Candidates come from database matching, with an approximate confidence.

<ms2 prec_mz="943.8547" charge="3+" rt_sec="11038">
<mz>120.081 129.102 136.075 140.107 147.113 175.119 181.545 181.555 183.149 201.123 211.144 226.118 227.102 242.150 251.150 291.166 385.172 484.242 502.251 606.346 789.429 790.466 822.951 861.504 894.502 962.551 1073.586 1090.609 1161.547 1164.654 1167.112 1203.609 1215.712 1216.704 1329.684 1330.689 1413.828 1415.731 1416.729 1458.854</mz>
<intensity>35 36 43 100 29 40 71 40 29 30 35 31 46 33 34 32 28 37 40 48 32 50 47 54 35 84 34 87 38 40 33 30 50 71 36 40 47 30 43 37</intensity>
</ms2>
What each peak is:
147.113  y1
291.166  y3
606.346  y6
1164.654  y21²⁺
201.123  b2
502.251  b5
1415.731  b13
129.102  y1-H2O
1073.586  y10-H2O
385.172  b4-H2O
484.242  b5-H2O
1416.729  b13 M+1
Top hit: ISDSVLVDIKDTEPLIQTAK[+57.0215]TTLGSK, 35%; or something else, 65%

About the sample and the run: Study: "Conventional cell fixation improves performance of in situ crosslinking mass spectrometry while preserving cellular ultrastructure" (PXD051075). Species listed for the study: Escherichia coli and Homo sapiens. Experimental condition: strain: A549; material: cells; treatment: 4% formaldehyde fixation; dose: 1 mM labeling reagent; time: 30 min labeling; medium: Ham's F-12K with 10% FBS. Protease used: trypsin. Peptides were fragmented with HCD and the spectra were recorded on Orbitrap Eclipse.